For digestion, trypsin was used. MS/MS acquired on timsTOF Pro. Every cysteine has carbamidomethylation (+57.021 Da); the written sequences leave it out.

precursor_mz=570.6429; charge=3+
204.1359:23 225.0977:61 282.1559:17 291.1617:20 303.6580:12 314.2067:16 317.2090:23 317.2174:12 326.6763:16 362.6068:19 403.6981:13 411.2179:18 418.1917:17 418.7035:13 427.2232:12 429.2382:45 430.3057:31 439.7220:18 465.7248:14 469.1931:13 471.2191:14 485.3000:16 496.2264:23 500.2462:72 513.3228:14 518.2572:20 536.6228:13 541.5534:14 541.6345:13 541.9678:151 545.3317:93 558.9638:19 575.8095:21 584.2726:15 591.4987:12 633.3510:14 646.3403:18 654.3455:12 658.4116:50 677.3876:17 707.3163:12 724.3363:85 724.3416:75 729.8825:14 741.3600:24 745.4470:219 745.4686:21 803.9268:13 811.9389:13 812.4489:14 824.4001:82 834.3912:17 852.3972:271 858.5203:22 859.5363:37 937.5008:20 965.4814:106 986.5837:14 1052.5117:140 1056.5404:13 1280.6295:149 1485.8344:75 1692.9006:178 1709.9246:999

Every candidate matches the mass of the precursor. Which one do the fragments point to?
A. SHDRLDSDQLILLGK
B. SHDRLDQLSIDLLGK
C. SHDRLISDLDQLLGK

B fits best. Looking at matched b and y ions, we get 11 for A, 17 for B and 8 for C.

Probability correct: 0.99
Marked peaks: 1709.9246: prec, 852.3972: b7, 745.4470: y7, 1280.6295: b11, 1052.5117: b9, 965.4814: b8, 545.3317: y5, 724.3363: b6, 824.4001: a7, 1485.8344: y13, 500.2462: int. DRLD, 225.0977: b2, 658.4116: y6, 430.3057: y4, 496.2264: b4, 204.1359: y2, 858.5203: y8, 418.1917: b7-NH3²⁺, 834.3912: b7-H2O, 677.3876: y12-NH3²⁺, 314.2067: int. LSI, 986.5837: y9, 541.6345: y14³⁺, 811.9389: y14²⁺, 317.2174: y3, 707.3163: b6-NH3